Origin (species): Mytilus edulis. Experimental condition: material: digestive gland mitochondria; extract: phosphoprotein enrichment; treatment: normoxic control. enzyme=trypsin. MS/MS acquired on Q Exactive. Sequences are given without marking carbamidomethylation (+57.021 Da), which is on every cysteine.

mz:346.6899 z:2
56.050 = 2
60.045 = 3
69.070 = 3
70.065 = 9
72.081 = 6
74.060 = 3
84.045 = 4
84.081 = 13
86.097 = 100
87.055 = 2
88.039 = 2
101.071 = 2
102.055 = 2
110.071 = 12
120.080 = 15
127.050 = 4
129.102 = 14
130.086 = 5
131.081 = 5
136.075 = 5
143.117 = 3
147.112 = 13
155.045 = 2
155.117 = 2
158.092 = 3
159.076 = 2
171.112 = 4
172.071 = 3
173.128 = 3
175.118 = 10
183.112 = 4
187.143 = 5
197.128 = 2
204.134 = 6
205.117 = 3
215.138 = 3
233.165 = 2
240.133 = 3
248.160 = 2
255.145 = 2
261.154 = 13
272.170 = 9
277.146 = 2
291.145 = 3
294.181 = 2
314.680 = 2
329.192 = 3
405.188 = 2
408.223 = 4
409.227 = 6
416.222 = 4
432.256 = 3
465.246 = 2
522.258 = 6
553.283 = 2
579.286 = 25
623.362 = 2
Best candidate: LGGGFGGK
Match probability: 0.99
PTMs: none | Error: -0.1 ppm | Cleavages seen: 7 of 7 | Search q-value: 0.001 | Precursor neutral mass: 691.365 Da
Annotation: 147.11 (y_1), 204.13 (y_2), 261.15 (y_3), 408.22 (y_4), 465.25 (y_5), 579.29 (y_7), 171.11 (b_2), 129.10 (y_1-H2O), 130.09 (y_1-NH3), 143.12 (a_2), 172.07 (internal GGG), 84.08 (immonium K-NH3), 86.10 (immonium L/I), 120.08 (immonium F)